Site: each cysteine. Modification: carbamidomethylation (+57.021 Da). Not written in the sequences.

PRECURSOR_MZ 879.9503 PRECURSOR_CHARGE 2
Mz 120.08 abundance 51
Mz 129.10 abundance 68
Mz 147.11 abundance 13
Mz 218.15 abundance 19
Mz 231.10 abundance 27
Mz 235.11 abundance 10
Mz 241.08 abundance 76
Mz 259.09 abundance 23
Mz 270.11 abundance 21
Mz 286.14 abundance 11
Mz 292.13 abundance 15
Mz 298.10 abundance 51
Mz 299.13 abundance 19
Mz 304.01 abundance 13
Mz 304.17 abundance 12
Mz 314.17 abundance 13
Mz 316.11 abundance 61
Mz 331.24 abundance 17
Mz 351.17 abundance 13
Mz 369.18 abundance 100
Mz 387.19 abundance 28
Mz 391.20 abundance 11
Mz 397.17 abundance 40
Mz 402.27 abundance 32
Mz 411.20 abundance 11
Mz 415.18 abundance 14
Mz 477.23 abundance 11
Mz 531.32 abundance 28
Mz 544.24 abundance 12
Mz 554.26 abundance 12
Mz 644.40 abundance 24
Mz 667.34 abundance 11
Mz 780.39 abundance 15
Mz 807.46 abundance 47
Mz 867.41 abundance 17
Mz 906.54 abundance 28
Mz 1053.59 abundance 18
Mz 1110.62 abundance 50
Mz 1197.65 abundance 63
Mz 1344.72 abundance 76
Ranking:
1. EEGVFSGFVYLEALAK (near certain)
Modified residues: none
Calculated monoisotopic mass: 1757.8876 Da
Backbone bonds with an ion: 14 of 15
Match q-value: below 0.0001
Source protein: nicotinate-nucleotide diphosphorylase (carboxylating) (nadC, A0AAI8QH00)
Protein positions: 41-56
Order not fixed by the main ion series: none
Interpreted peaks: {"120.08": "imm(F)", "129.10": "y(1)-H2O", "147.11": "y(1)", "218.15": "y(2)", "231.10": "a(2)", "235.11": "FS internal", "241.08": "b(2)-H2O", "259.09": "b(2)", "286.14": "EGV internal", "292.13": "FSG internal", "298.10": "b(3)-H2O", "304.17": "GVF internal", "314.17": "LEA internal", "316.11": "b(3)", "331.24": "y(3)", "387.19": "a(4)", "391.20": "GVFS internal", "397.17": "b(4)-H2O", "402.27": "y(4)", "415.18": "b(4)", "477.23": "YLEA internal", "531.32": "y(5)", "544.24": "b(5)-H2O", "644.40": "y(6)", "807.46": "y(7)", "906.54": "y(8)", "1053.59": "y(9)", "1110.62": "y(10)", "1197.65": "y(11)", "1344.72": "y(12)"}

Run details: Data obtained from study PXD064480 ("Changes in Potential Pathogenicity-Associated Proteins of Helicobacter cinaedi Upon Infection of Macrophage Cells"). In terms of species, the sample is from Helicobacter cinaedi CCUG 18818 = ATCC BAA-847. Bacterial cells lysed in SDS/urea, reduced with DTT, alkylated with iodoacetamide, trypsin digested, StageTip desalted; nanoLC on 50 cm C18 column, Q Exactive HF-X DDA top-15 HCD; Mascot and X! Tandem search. For digestion, trypsin was used.